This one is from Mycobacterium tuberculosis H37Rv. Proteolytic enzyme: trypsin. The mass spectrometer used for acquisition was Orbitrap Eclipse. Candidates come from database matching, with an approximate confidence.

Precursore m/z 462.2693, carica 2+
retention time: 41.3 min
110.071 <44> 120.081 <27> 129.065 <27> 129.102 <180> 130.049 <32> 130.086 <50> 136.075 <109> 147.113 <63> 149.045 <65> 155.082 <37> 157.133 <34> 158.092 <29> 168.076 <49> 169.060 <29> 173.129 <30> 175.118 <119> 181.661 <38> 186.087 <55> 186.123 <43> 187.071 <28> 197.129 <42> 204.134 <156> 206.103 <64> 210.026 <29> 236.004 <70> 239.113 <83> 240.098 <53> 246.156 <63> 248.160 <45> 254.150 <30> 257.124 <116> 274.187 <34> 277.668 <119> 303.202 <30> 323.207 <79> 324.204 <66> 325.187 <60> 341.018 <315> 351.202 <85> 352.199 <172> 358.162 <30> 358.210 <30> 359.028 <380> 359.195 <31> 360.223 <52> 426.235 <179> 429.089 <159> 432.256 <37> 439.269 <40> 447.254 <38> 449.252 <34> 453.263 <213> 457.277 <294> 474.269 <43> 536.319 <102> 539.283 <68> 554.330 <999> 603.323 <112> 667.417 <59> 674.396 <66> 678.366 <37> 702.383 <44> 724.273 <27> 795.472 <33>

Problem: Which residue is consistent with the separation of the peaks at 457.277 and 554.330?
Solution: The separation is 97.053, consistent with proline (P) at residue mass 97.053.

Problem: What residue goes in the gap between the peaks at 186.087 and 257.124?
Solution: The difference is 71.037, which corresponds to alanine (A), residue mass 71.037.

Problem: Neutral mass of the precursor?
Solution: Evaluating 2 × (m/z − 1.00728) gives 922.524 Da.

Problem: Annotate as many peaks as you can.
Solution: y6 at 554.330, y5 at 457.277, precursor-H2O^2 at 453.263, y1-H2O at 129.102, b4-H2O at 352.199, y2 at 204.134, y6^2 at 277.668, b3 at 257.124, b7-H2O at 603.323, internal-PPGV at 351.202, b3-H2O at 239.113, y1 at 147.113, y7 at 667.417, b2 at 186.087, b3-NH3 at 240.098, y4 at 360.223, y1-NH3 at 130.086, b2-H2O at 168.076, y2-H2O at 186.123, internal-PG at 155.082, b5-H2O at 449.252, y9 at 795.472, y3 at 303.202, internal-PGV at 254.150, b2-NH3 at 169.060, a2 at 158.092, internal-GA at 129.065

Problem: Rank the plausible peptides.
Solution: QGALPPGVGK
ID confidence: near certain, 99%
Next best: none close